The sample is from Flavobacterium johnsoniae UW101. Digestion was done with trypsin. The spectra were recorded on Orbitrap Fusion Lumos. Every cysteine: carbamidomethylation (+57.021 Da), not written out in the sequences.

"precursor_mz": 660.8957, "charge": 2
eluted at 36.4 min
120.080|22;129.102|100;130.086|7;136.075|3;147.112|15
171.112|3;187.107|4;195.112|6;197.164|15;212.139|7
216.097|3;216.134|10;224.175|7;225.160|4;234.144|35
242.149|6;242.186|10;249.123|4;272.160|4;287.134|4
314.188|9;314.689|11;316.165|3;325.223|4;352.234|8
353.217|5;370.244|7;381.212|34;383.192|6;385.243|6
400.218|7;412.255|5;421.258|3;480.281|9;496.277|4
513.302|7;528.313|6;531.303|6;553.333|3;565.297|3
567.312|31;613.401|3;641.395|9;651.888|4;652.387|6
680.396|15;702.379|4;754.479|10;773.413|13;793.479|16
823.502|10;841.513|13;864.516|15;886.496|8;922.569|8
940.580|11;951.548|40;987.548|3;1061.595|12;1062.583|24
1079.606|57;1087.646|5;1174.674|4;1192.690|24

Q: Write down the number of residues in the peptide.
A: It contains 12 residues.

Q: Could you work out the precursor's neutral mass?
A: Computed: 1319.777 Da. Method: (m/z − 1.00728) × 2.

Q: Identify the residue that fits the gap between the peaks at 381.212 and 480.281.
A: The separation is 99.069, consistent with valine (V) at residue mass 99.068.

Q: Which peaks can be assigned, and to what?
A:
  120.080 immonium F
  129.102 y1-H2O
  130.086 y1-NH3
  147.112 y1
  216.097 int QS
  216.134 y2-H2O
  224.175 b2-H2O
  225.160 b2-NH3
  234.144 y2
  242.149 int IQ
  242.186 b2
  272.160 int SAL
  287.134 int QSA
  352.234 b3-H2O
  353.217 b3-NH3
  370.244 b3
  381.212 y3
  385.243 int SALI
  400.218 int IQSA
  412.255 b8-H2O++
  421.258 b8++
  480.281 y4
  528.313 b5
  531.303 y10-H2O++
  567.312 y5
  613.401 a6
  641.395 b6
  651.888 prec-H2O++
  652.387 prec-NH3++
  680.396 y6
  754.479 b7
  793.479 y7
  823.502 b8-H2O
  841.513 b8
  864.516 y8
  922.569 b9-H2O
  940.580 b9
  951.548 y9
  1061.595 y10-H2O
  1062.583 y10-NH3
  1079.606 y10
  1087.646 b10
  1174.674 b11
  1192.690 y11

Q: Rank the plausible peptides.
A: KIQSALISVFSK [almost certain, 99%]
Probably co-isolated: VSFTIAENQIAK, 2+, precursor 660.86. Ions: b2 187.107, y6 702.379, y7 773.413, y8 886.496, y9 987.548